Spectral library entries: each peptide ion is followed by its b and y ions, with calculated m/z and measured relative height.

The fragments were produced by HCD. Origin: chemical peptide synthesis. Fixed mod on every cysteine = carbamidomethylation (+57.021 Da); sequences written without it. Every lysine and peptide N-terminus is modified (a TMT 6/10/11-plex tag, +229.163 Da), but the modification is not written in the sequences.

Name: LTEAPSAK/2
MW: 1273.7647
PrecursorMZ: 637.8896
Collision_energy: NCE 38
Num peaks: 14
343.254 49 b1
351.721 3 y5++
376.276 37 y1
444.302 24 b2
447.313 14 y2
534.345 9 y3
573.345 64 b3
631.398 100 y4
644.382 55 b4
702.435 46 y5
828.466 6 b6
831.477 12 y6
899.504 7 b7
932.525 35 y7

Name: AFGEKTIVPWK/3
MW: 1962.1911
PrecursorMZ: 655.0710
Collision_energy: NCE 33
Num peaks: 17
330.208 36 y3++
376.276 18 y1
379.742 5 y4++
496.302 15 b5++
505.297 2 b3
546.826 59 b6++
562.355 13 y2
603.368 84 b7++
652.903 80 b8++
659.408 100 y3
758.476 11 y4
871.560 1 y5
972.608 1 y6
991.598 1 b5
1092.645 3 b6
1205.729 4 b7
1304.798 5 b8

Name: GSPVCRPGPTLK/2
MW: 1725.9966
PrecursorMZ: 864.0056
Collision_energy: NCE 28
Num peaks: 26
287.192 26 b1
374.224 45 b2
376.276 51 y1
443.742 3 b6++
489.360 14 y2
499.321 4 y7++
520.779 3 b8++
570.345 18 b4
579.337 3 y8++
590.407 3 y3
619.829 9 b10++
676.371 9 b11++
677.397 21 y10++
687.460 19 y4
720.913 7 y11++
730.376 14 b5
744.482 8 y5
841.534 100 y6
886.477 36 b6
997.636 6 y7
1040.551 4 b8
1157.666 10 y8
1256.735 4 y9
1351.735 10 b11
1353.787 43 y10
1440.819 11 y11

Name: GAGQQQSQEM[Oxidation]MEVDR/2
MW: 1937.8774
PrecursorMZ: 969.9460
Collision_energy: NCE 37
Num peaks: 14
175.119 100 y1
287.192 20 b1
290.146 9 y2
358.229 25 b2
389.214 23 y3
415.250 16 b3
518.257 9 y4
543.309 39 b4
649.297 14 y5
671.367 34 b5
799.426 36 b6
886.458 23 b7
1014.517 20 b8
1143.559 32 b9

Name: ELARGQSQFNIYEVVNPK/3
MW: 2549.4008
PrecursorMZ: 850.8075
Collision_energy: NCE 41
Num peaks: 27
237.168 4 y2++
350.221 2 b4++
359.213 11 b1
376.276 38 y1
378.732 2 b5++
442.761 2 b6++
472.297 6 b2
473.328 100 y2
486.277 3 b7++
543.334 7 b3
550.307 13 b8++
587.371 22 y3
623.841 17 b9++
680.862 93 b10++
686.440 11 y4
699.435 2 b4
737.404 22 b11++
756.457 2 b5
785.508 4 y5
818.936 12 b12++
883.457 20 b13++
914.551 3 y6
932.991 2 b14++
971.547 3 b7
1077.614 3 y7
1099.606 3 b8
1360.717 6 b10

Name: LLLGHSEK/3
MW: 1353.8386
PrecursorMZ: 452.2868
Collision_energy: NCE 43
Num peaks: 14
343.254 100 b1
365.208 6 y4++
376.276 47 y1
382.255 4 b5++
393.719 1 y5++
425.771 3 b6++
456.338 97 b2
490.292 2 b7++
505.318 29 y2
569.422 41 b3
592.350 59 y3
626.444 58 b4
729.409 2 y4
786.431 3 y5

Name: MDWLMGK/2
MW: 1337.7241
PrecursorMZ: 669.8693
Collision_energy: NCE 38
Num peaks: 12
361.211 25 b1
376.276 17 y1
433.297 45 y2
476.238 100 b2
564.338 35 y3
662.317 25 b3
677.422 17 y4
775.401 20 b4
863.501 19 y5
906.442 8 b5
963.463 3 b6
978.528 8 y6

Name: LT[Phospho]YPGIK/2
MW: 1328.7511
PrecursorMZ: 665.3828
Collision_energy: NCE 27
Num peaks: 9
343.254 18 b1
376.276 19 y1
489.360 3 y2
524.268 58 b2
546.381 5 y3
643.434 95 y4
687.332 26 b3
806.497 100 y5
954.490 5 b6

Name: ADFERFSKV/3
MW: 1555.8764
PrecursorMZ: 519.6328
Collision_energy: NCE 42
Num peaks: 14
118.086 2 y1
301.207 16 b1
416.234 100 b2
424.727 14 b5++
433.276 19 y5++
475.344 23 y2
497.798 3 y6++
541.777 2 b7++
562.376 40 y3
563.303 37 b3
571.332 41 y7++
628.845 8 y8++
692.345 27 b4
1082.547 3 b7

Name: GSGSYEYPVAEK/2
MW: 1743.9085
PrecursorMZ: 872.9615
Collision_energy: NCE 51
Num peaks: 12
287.192 40 b1
374.224 35 b2
376.276 26 y1
431.245 45 b3
505.318 9 y2
518.277 100 b4
576.355 11 y3
675.424 2 y4
681.341 35 b5
772.477 2 y5
810.383 33 b6
973.446 3 b7

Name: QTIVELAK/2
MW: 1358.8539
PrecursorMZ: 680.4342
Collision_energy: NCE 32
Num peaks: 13
358.229 100 b1
376.276 66 y1
447.313 59 y2
459.276 76 b2
560.397 64 y3
572.361 79 b3
689.440 77 y4
788.508 86 y5
800.472 81 b5
901.592 37 y6
913.556 47 b6
984.593 34 b7
1002.640 78 y7

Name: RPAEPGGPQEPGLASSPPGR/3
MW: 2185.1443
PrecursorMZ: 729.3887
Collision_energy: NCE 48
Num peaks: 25
175.119 48 y1
232.140 6 y2
277.684 7 b3++
329.193 24 y3
342.206 43 b4++
386.271 65 b1
390.732 17 b5++
419.243 29 b6++
426.246 100 y4
447.753 54 b7++
496.280 46 b8++
513.278 27 y5
554.361 12 b3
560.309 32 b9++
600.310 41 y6
624.830 15 b10++
671.347 55 y7
673.357 5 b11++
683.404 45 b4
784.431 11 y8
837.478 20 b6
841.453 35 y9
894.500 49 b7
938.505 78 y10
1067.548 10 y11

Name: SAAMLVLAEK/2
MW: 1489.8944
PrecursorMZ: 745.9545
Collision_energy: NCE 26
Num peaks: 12
376.276 67 y1
459.276 33 b3
505.318 33 y2
576.355 67 y3
590.317 67 b4
689.440 100 y4
703.401 67 b5
788.508 67 y5
802.469 100 b6
901.592 33 y6
915.553 67 b7
1115.633 33 b9

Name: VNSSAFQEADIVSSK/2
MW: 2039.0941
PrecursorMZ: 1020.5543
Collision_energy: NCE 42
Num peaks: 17
329.239 83 b1
376.276 79 y1
443.282 68 b2
463.308 61 y2
530.314 54 b3
550.340 95 y3
617.346 90 b4
649.408 47 y4
688.383 100 b5
762.492 35 y5
835.451 51 b6
877.519 9 y6
948.556 9 y7
963.510 27 b7
1077.599 7 y8
1092.552 15 b8
1278.616 30 b10